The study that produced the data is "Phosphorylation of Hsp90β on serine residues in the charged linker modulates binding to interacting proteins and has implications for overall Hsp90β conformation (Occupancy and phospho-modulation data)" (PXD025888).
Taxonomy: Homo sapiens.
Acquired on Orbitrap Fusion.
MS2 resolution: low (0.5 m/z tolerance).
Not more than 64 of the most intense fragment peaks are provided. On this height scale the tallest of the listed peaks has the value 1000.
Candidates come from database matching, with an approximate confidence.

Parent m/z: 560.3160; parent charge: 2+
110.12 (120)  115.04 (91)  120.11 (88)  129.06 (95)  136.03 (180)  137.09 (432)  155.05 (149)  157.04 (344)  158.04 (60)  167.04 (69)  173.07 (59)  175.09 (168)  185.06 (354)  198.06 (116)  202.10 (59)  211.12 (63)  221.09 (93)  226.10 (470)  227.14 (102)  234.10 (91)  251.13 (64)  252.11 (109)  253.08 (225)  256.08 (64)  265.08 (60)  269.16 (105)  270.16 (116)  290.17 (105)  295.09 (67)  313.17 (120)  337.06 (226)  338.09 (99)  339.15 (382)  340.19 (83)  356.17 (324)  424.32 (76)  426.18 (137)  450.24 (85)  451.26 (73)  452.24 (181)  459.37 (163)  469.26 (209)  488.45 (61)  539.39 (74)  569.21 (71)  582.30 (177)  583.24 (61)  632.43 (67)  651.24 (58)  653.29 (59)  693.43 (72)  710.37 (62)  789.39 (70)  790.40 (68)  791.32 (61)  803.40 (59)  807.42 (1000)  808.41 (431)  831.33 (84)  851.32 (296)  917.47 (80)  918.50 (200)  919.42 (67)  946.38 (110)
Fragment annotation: y1 +K[+8.0142] 155.05, y2 +N 269.16, y3 +S 356.17, y4 +L 469.26, y5 +L 582.30, y6 +Q 710.37, y7 +P 807.42, b2 +SP 185.06, b3 +Q 313.17, b6 +PQL 651.24, b8 +LS 851.32, y1-H2O 137.09, y2-H2O 251.13, y2-NH3 252.11, y3-NH3 339.15, y4-NH3 452.24, y6-NH3 693.43, y7-H2O 789.39, y8-H2O 917.47, y8-NH3 918.50, y8-H2O^2+ 459.37, b2-H2O 167.04, b3-H2O 295.09, a2 157.04, y5 isotope 583.24, y7 isotope 808.41, y8-NH3 isotope 919.42
Suggested sequence: SPQPQLLSNK[+8.0142]
Confidence: 0.99
Chemical formula: C42[13C]6H82N12[15N]2O16; Theoretical neutral mass: 1118.6175 Da; Precursor error: -0.1 ppm; Share of listed intensity explained: 59%; Bonds covered: 8 of 9; Species: Homo sapiens; Measured neutral mass: 1118.617 Da; Order not fixed by the main ion series: S1-P2